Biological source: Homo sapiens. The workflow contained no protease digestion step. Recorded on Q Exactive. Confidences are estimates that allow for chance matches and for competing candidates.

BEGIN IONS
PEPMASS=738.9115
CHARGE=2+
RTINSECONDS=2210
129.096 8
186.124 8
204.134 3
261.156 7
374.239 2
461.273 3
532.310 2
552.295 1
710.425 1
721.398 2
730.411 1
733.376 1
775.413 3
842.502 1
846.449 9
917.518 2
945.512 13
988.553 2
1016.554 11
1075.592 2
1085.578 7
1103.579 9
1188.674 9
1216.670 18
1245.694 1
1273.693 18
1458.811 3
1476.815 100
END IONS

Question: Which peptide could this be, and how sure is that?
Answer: GPRSYTIAVASLGKG [firm, 99%]

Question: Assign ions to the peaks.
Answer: 186.124 y(2)-18; 204.134 y(2); 261.156 y(3); 374.239 y(4); 461.273 y(5); 532.310 y(6); 552.295 b(11)(2+); 775.413 b(7); 846.449 b(8); 917.518 a(9); 945.512 b(9); 988.553 a(10); 1016.554 b(10); 1075.592 a(11); 1085.578 b(11)-18; 1103.579 b(11); 1188.674 a(12); 1216.670 b(12); 1245.694 a(13); 1273.693 b(13); 1476.815 p

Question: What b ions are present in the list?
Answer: b7, b8, b9, b10, b11, b12 and b13.

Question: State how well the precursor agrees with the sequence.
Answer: The computed m/z is 738.9121; the error is therefore -0.8 ppm.

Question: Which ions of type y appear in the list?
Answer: y2, y3, y4, y5 and y6.